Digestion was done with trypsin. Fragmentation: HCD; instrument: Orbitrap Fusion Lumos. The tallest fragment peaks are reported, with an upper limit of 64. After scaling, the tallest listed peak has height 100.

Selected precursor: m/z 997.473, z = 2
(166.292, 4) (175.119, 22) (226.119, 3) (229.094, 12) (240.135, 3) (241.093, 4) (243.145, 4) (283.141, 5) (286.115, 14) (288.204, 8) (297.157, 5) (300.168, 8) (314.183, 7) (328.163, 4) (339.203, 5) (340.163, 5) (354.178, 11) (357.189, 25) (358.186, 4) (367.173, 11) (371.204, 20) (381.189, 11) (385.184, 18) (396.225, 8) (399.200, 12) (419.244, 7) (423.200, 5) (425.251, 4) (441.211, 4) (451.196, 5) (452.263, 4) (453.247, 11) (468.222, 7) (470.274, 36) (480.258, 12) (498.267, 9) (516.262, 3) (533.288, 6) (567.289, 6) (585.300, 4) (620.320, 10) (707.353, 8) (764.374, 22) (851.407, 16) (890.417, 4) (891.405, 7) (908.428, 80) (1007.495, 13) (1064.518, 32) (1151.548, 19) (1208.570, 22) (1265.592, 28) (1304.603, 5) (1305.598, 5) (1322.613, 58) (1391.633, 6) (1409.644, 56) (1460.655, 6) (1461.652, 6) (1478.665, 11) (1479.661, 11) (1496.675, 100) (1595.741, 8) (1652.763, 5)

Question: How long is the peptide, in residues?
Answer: The peptide has 24 residues.

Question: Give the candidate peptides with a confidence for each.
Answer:
1) LGGGGGVSSGGGSGVGSGSSNMLR - confident

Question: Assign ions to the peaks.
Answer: 175.119: y1, 288.204: y2, 419.244: y3, 533.288: y4, 620.320: y5, 707.353: y6, 764.374: y7, 851.407: y8, 908.428: y9, 1007.495: y10, 1064.518: y11, 1151.548: y12, 1208.570: y13, 1265.592: y14, 1322.613: y15, 1409.644: y16, 1496.675: y17, 1595.741: y18, 1652.763: y19, 399.200: b6, 498.267: b7, 585.300: b8, 1461.652: b20, 516.262: y4-17, 890.417: y9-18, 891.405: y9-17, 1304.603: y15-18, 1305.598: y15-17, 1391.633: y16-18, 1478.665: y17-18, 1479.661: y17-17, 381.189: b6-18, 480.258: b7-18, 567.289: b8-18, 371.204: a6, 470.274: a7, 229.094: int GGGG

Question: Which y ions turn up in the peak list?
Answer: y1, y2, y3, y4, y5, y6, y7, y8, y9, y10, y11, y12, y13, y14, y15, y16, y17, y18 and y19.

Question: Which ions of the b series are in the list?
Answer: b6, b7, b8 and b20.